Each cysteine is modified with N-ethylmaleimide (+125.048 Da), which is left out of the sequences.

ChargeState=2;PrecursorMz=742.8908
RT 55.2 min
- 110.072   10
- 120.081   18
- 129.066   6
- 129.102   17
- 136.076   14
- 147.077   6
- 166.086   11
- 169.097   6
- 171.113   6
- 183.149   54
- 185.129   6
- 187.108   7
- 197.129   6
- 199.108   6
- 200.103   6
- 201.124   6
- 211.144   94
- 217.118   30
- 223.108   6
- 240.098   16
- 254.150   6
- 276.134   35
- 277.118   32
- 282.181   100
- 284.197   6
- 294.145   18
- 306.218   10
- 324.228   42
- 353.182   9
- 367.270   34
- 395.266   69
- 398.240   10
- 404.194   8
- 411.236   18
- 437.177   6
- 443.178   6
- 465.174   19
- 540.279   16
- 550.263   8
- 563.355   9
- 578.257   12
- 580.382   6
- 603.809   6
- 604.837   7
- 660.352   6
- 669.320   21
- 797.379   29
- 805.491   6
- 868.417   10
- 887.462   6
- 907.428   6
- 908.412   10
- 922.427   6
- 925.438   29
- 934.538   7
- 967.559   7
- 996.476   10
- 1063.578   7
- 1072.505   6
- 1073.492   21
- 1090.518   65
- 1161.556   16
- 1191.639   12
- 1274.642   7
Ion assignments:
m/z 120.081: Imm-F
m/z 166.086: y1
m/z 169.097: int(AP)
m/z 183.149: a2
m/z 185.129: int(LA)
m/z 211.144: b2
m/z 276.134: y2-H2O
m/z 277.118: y2-NH3
m/z 282.181: int(PLA)
m/z 294.145: y2
m/z 306.218: b3-H2O
m/z 324.228: b3
m/z 367.270: a4
m/z 395.266: b4
m/z 404.194: y3-H2O
m/z 411.236: int(PAK[GG])
m/z 540.279: int(PAK[GG]E)
m/z 563.355: b6
m/z 660.352: b11++
m/z 669.320: int(PAK[GG]EE)
m/z 797.379: int(PAK[GG]EEQ)
m/z 805.491: b7
m/z 922.427: y6
m/z 934.538: b8
m/z 1063.578: b9
m/z 1072.505: y8-H2O
m/z 1073.492: y8-NH3
m/z 1090.518: y8
m/z 1161.556: y9
m/z 1191.639: b10
m/z 1274.642: y10
Possible peptides:
1. LPLAPAK[GG]EEQQF	very strong
PTMs: a diglycine remnant of ubiquitin on K7
Error: -0.0 ppm
Backbone bonds with an ion: 9 of 11
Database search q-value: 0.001
Protein: Lysosome-Related Organelle protein (lro-1, Q23179)
Residues: 403-414
Measured neutral mass: 1483.767 Da
Specificity: one end was not made by the enzyme
Order not shown by the fragments: L1-P2, P5-A6

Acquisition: The specimen is from Caenorhabditis elegans. Conditions of this sample: material: whole worms; genotype: wild type; time: day 5 of adulthood; extract: diGly (K-ε-GG) peptide enrichment; treatment: vector RNAi (control). The digest was prepared with trypsin. The fragmentation method was HCD, and the measurements were made on Q Exactive HF.